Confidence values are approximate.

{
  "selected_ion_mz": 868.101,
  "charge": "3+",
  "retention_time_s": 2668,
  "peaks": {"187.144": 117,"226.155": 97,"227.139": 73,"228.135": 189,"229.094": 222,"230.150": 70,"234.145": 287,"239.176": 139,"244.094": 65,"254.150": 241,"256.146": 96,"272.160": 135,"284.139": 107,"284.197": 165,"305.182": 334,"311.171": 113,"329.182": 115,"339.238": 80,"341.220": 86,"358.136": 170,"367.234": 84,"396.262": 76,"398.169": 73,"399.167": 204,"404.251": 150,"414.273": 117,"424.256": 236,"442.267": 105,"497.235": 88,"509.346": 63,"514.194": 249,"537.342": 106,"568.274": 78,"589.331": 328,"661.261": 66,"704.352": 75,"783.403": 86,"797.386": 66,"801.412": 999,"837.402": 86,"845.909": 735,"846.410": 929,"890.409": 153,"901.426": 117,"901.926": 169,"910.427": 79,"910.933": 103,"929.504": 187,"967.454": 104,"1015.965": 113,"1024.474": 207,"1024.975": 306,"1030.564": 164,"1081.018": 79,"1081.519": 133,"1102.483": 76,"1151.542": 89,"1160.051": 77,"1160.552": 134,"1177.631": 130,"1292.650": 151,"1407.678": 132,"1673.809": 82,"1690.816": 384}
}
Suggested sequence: GLLGTINNEPWDDFTKPDGQVASK
Confidence in the match: 99%
Formula: C115H176N30O39
Calculated monoisotopic mass: 2601.2711 Da
Source protein: Apolipophorins (Q9U943)
Protein positions: 2941-2964
Order taken from the database: G1-L3, G19-Q20, S23-K24
Fragment annotation:
ion	m/z
internal KP	226.155
internal IN	228.135
internal NN	229.094
internal TK	230.150
y2	234.145
internal NE	244.094
internal LGT-H2O	254.150
internal PW-CO	256.146
internal LGT	272.160
internal PW	284.139
b3	284.197
y3	305.182
internal TIN-H2O	311.171
internal TIN	329.182
b4	341.220
internal NNE	358.136
internal PDGQ	398.169
internal PWD	399.167
y4	404.251
a5	414.273
b5-H2O	424.256
b5	442.267
internal PDGQV	497.235
internal PWDD	514.194
b6-H2O	537.342
internal PDGQVA	568.274
y6	589.331
internal PWDDF	661.261
y7	704.352
y8-H2O	783.403
y14++	797.386
y8	801.412
y15-NH3++	837.402
y15++	845.909
y15++ isotope	846.410
y16-NH3++	901.926
y16++	910.427
y16++ isotope	910.933
y9	929.504
y17++	967.454
y18-NH3++	1015.965
y18++	1024.474
y18++ isotope	1024.975
y10	1030.564
y19++	1081.018
y19++ isotope	1081.519
y21-NH3++	1151.542
y21++	1160.051
y21++ isotope	1160.552
y11	1177.631
y12	1292.650
y13	1407.678
y15	1690.816

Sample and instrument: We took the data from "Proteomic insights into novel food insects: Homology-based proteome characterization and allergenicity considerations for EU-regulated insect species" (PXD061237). The sample: material: dried whole insect powder. Digestion was done with trypsin. The data come from Q Exactive HF.